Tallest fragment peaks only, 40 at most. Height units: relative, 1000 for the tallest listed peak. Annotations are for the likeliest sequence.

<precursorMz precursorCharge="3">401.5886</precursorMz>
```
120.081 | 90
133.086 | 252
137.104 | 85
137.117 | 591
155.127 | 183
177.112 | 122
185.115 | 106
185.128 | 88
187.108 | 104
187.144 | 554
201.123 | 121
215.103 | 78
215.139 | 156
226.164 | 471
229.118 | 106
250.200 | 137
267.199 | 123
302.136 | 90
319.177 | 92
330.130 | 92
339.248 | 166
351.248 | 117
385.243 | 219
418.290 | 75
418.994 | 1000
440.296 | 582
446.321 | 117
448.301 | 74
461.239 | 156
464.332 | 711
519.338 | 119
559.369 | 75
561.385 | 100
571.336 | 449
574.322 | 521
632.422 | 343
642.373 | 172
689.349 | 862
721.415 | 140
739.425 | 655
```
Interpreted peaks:
m/z 155.127: y1
m/z 226.164: y2
m/z 339.248: y3
m/z 440.296: y4
m/z 571.336: y5
m/z 642.373: y6
m/z 739.425: y7
m/z 215.139: b2
m/z 351.248: b3
m/z 464.332: b4
m/z 561.385: b5
m/z 632.422: b6
m/z 137.117: y1-H2O
m/z 721.415: y7-H2O
m/z 446.321: b4-H2O
m/z 187.144: a2
m/z 185.128: internal IA
m/z 250.200: internal LK[Label:13C(6)15N(2)]
m/z 418.290: internal K[Label:13C(6)15N(2)]IPA
Peptide: TLK[Label:13C(6)15N(2)]IPAMTIAK[Label:13C(6)15N(2)], 99%
PTMs: a heavy SILAC label on K3 and a heavy SILAC label on K11
Elemental formula: C42[13C]12H99N9[15N]4O14S
Precursor error: +0.0 ppm
Cleavages seen: 9 of 10
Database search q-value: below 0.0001
Species: Homo sapiens

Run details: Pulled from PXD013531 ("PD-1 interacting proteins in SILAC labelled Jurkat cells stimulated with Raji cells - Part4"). The sample is from Homo sapiens. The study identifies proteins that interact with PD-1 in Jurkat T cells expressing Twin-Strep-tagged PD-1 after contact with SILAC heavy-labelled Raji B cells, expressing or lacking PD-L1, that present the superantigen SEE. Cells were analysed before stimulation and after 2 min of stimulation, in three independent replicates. Experimental condition: strain: Jurkat T cells with heavy-labelled Raji B cells; material: PD-1-OST affinity-purified complexes from cell lysate; extract: Strep-Tactin affinity purification. Proteins were digested with trypsin. Data were collected on Orbitrap Fusion Lumos. Note that fragments of known charge are reported as if singly charged.